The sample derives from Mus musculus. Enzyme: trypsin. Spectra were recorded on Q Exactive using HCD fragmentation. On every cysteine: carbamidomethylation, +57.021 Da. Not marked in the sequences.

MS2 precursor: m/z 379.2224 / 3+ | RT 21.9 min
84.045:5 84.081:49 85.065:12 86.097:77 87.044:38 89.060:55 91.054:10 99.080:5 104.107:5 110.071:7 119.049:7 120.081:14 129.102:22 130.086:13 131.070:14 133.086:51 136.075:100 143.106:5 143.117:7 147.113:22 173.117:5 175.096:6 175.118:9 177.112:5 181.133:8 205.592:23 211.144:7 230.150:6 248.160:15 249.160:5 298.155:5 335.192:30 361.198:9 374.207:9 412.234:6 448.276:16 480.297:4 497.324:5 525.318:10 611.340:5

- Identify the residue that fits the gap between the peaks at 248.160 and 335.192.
  Spacing 87.032 -> serine (S), residue mass 87.032.

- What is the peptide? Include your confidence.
  KWPLYLSTK [0.99]

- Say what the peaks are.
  {"84.08": "imm K-NH3", "86.10": "imm L/I", "129.10": "y1-H2O", "130.09": "y1-NH3", "136.08": "imm Y", "147.11": "y1", "211.14": "PL internal", "230.15": "y2-H2O", "248.16": "y2", "298.16": "b2-NH3", "335.19": "y3", "374.21": "PLY internal", "412.23": "b3", "448.28": "y4", "497.32": "a4", "525.32": "b4", "611.34": "y5"}

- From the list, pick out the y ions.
  y1, y2, y3, y4 and y5.

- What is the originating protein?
  Isocitrate dehydrogenase [NADP], mitochondrial (Idh2, P54071), residues 243 to 251.